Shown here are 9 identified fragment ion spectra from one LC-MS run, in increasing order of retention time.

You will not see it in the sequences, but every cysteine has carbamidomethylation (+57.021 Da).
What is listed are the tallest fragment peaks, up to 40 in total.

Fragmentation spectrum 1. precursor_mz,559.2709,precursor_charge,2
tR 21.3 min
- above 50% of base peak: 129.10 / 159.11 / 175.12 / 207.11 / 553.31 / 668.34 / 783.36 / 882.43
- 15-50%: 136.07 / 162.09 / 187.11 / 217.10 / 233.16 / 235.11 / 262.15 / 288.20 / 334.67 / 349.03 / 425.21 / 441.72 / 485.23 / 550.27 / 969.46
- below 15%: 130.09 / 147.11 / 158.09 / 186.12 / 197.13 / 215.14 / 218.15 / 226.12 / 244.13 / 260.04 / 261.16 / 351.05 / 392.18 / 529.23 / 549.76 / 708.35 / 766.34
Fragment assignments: y6 at 783.36 | y4 at 553.31 | a2 at 207.11 | y5 at 668.34 | y7 at 882.43 | SV-CO internal at 159.11 | y1 at 175.12 | y3 at 425.21 | b2 at 235.11 | y8 at 969.46 | y7^2 at 441.72 | y8^2 at 485.23 | b2-H2O at 217.10 | precursor-NH3^2 at 550.27 | SV internal at 187.11 | Imm-Y at 136.07 | y5^2 at 334.67 | y2 at 262.15 | y1-NH3 at 158.09 | DK internal at 244.13 | y6^2 at 392.18 | precursor-H2O^2 at 549.76 | y6-NH3 at 766.34
Top hit: FSVDDKYSR at M+1 - very strong

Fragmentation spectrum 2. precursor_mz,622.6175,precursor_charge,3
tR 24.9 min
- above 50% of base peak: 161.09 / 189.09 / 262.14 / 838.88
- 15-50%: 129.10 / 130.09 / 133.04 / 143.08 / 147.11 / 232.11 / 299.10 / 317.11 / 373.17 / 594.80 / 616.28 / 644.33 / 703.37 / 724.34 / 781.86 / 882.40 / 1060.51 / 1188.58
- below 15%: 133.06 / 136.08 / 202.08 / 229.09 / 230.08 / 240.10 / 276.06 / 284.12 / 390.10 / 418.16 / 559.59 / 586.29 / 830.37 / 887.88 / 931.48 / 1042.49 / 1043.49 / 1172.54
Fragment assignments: y14^2 at 838.88 | a2 at 161.09 | b2 at 189.09 | y2 at 262.14 | y1-H2O at 129.10 | y13^2 at 781.86 | y12^2 at 724.34 | y1 at 147.11 | precursor-H2O^3 at 616.28 | y11^2 at 644.33 | y1-NH3 at 130.09 | y15^2 at 882.40 | y10^2 at 594.80 | SND-H2O internal at 299.10 | y3-H2O at 373.17 | Imm-C(cam) at 133.04 | SND internal at 317.11 | y6 at 703.37 | y10 at 1188.58 | DC internal at 276.06 | y10-NH3^2 at 586.29 | ND internal at 230.08 | SN internal at 202.08 | y14-NH3^2 at 830.37 | y14^3 at 559.59 | y8 at 931.48 | b4 at 418.16 | NDC internal at 390.10
Top hit: TSNDCVQELDRGVEDK at M+1 - very strong

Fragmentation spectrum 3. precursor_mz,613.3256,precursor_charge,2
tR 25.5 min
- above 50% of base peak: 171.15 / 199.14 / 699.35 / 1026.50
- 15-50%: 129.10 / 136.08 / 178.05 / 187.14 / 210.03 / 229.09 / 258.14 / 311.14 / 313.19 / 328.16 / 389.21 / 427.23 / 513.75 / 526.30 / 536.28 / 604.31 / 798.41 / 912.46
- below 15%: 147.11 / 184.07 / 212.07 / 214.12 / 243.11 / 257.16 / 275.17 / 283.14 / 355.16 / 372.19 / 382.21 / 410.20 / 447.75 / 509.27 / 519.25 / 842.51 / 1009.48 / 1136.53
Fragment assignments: y5 at 699.35 | a2 at 171.15 | y8 at 1026.50 | b2 at 199.14 | y3 at 389.21 | y4 at 536.28 | NN internal at 229.09 | VNN internal at 328.16 | b5 at 526.30 | y6 at 798.41 | Imm-Y at 136.08 | b4 at 427.23 | y1-H2O at 129.10 | y7 at 912.46 | y8^2 at 513.75 | precursor-NH3^2 at 604.31 | b3 at 313.19 | y2-NH3 at 258.14 | y1 at 147.11 | VN internal at 214.12 | y3-NH3 at 372.19 | b5-NH3 at 509.27 | y8-NH3 at 1009.48 | y2 at 275.17 | b4-NH3 at 410.20 | NQ internal at 243.11 | y2-H2O at 257.16 | y4-NH3 at 519.25
Top hit: VVNNVYFNQK at M+1 - very strong

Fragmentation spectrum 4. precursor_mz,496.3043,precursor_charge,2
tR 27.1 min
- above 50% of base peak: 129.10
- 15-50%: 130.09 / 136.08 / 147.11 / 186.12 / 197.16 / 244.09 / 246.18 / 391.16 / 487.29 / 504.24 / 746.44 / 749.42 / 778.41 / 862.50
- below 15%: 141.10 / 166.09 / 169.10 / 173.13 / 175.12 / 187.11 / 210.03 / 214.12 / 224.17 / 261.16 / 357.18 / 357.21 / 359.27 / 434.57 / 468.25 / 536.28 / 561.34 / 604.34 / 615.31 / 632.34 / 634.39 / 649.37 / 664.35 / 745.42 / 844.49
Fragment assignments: y1-H2O at 129.10 | y1 at 147.11 | y1-NH3 at 130.09 | y7 at 862.50 | precursor-NH3^2 at 487.29 | y6 at 749.42 | DQ internal at 244.09 | DQF internal at 391.16 | y2 at 246.18 | LDQF internal at 504.24 | b5 at 632.34 | b7 at 844.49 | LDQ internal at 357.18 | b6 at 745.42 | b5-NH3 at 615.31 | y3 at 359.27 | b3 at 357.21 | y5 at 634.39 | FL internal at 261.16 | b4-NH3 at 468.25 | b2-H2O at 224.17 | a5 at 604.34
Top hit: KLDQFLVK at M+1 - very strong

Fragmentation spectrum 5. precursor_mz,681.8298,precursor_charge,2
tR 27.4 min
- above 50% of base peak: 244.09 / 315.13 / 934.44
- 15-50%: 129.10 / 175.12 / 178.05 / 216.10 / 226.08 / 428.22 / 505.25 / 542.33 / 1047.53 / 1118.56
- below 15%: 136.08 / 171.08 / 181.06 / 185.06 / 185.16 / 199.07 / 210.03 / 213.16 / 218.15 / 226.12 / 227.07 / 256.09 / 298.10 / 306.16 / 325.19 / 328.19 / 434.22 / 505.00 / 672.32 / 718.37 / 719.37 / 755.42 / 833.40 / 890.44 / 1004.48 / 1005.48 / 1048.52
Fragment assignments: b2 at 244.09 | y8 at 934.44 | b3 at 315.13 | y9 at 1047.53 | y10 at 1118.56 | b2-H2O at 226.08 | a2 at 216.10 | y1 at 175.12 | y4 at 505.25 | b4 at 428.22 | y7 at 833.40 | y6 at 718.37 | b2-NH3 at 227.07 | y2 at 306.16 | b3-NH3 at 298.10 | precursor-H2O^2 at 672.32 | y3 at 434.22
Top hit: NEAITDNVAQMR at M+1 - very strong

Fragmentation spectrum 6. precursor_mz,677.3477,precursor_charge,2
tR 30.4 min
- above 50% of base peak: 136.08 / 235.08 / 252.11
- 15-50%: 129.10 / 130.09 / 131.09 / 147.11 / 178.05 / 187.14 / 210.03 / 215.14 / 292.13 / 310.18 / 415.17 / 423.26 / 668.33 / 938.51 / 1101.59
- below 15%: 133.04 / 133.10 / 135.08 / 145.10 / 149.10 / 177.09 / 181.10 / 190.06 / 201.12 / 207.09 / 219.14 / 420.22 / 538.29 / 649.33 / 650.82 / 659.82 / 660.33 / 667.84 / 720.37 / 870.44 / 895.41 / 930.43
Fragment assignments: b2 at 252.11 | b2-NH3 at 235.08 | Imm-Y at 136.08 | y1-H2O at 129.10 | y1 at 147.11 | precursor-NH3^2 at 668.33 | y9 at 1101.59 | y2 at 310.18 | y1-NH3 at 130.09 | b3 at 415.17 | y8 at 938.51 | TL internal at 215.14 | TL-CO internal at 187.14 | y3 at 423.26 | y4 at 538.29 | b8 at 930.43 | precursor-H2O^2 at 667.84
Top hit: NHYSTLVDIYK at M+1 - very strong

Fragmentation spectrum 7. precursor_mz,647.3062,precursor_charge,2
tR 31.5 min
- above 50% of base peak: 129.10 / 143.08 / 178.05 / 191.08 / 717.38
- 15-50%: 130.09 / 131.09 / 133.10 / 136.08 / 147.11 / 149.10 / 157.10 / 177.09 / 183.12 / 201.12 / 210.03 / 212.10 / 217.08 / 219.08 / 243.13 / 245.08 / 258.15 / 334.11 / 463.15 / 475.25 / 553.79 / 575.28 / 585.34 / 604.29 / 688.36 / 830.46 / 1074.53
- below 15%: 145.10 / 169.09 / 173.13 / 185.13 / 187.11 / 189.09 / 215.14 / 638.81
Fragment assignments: y6 at 717.38 | a2 at 191.08 | y1-H2O at 129.10 | y9 at 1074.53 | y4 at 475.25 | y5 at 604.29 | DE internal at 245.08 | b2 at 219.08 | y7 at 830.46 | b4 at 463.15 | b3 at 334.11 | DE-CO internal at 217.08 | y1 at 147.11 | y2-H2O at 258.15 | EI internal at 243.13 | y1-NH3 at 130.09 | EI-CO internal at 215.14
Top hit: SMDEILEAQEK at M+1 - very strong

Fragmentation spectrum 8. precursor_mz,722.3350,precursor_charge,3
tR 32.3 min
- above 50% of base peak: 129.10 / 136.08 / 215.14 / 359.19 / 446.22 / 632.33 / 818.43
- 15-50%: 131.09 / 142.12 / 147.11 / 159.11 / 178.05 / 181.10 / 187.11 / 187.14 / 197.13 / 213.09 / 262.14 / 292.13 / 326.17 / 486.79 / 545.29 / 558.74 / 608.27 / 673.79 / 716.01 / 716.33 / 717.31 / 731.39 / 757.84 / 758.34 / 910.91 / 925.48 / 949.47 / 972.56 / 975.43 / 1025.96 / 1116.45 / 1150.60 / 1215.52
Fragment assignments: y4 at 446.22 | y3 at 359.19 | y6 at 632.33 | y8 at 818.43 | y1-H2O at 129.10 | b2 at 215.14 | a2 at 187.14 | b10 at 1116.45 | y5 at 545.29 | y9 at 949.47 | y18^2 at 975.43 | y2 at 262.14 | precursor-NH3^3 at 716.33 | y7 at 731.39 | SV-CO internal at 159.11 | b11 at 1215.52 | b2-H2O at 197.13 | y17^2 at 910.91 | y1 at 147.11 | b11^2 at 608.27 | y19^2 at 1025.96 | SV internal at 187.11 | b13^2 at 717.31 | b14-NH3^2 at 758.34 | PD internal at 213.09 | b14-H2O^2 at 757.84 | b3-H2O at 326.17 | b10^2 at 558.74 | b12^2 at 673.79
Top hit: ITEFSDHNGDVMSVSVSPDK at M+1 - very strong

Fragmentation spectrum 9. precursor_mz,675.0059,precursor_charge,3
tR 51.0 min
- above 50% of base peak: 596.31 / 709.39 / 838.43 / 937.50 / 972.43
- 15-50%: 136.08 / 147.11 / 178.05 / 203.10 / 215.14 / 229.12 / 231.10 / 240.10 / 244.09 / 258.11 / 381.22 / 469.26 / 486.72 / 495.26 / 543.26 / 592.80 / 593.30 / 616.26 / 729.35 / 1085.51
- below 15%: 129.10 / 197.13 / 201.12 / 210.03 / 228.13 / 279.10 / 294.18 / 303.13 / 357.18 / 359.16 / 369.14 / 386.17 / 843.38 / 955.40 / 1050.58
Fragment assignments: y7 at 838.43 | y8 at 937.50 | y5 at 596.31 | y6 at 709.39 | b8 at 972.43 | y4 at 495.26 | a2 at 203.10 | EQ internal at 258.11 | b5 at 616.26 | NE internal at 244.09 | y3 at 381.22 | b2 at 231.10 | VE internal at 229.12 | IT internal at 215.14 | b6 at 729.35 | b9 at 1085.51 | y8^2 at 469.26 | y1 at 147.11 | EQ-H2O internal at 240.10 | y9 at 1050.58 | VE-CO internal at 201.12 | b8-NH3 at 955.40 | y1-H2O at 129.10 | b7 at 843.38 | LNE internal at 357.18 | QEQ internal at 386.17 | y2 at 294.18 | IT-H2O internal at 197.13 | b3 at 359.16 | LN internal at 228.13 | TNS internal at 303.13
Top hit: TEQEQLNEIVEITNSFK at M+1 - very strong

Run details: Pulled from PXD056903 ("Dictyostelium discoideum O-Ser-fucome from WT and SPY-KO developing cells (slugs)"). organism=Dictyostelium discoideum. O-fucosylated proteins of Dictyostelium discoideum slugs were captured by immunoprecipitation with anti-O-Ser-fucose antibodies. Wild-type AX3 was compared with a spy knockout lacking the O-fucosyltransferase, using three biological replicates with three technical replicates each. Conditions of this sample: strain: AX3; genotype: wild type; treatment: immunoprecipitation with anti-O-Ser-fucose antibody; extract: anti-FOS immunoprecipitate. Enzymatic digestion was performed using trypsin. The measurements used Q Exactive Plus as the mass spectrometer and HCD for fragmentation.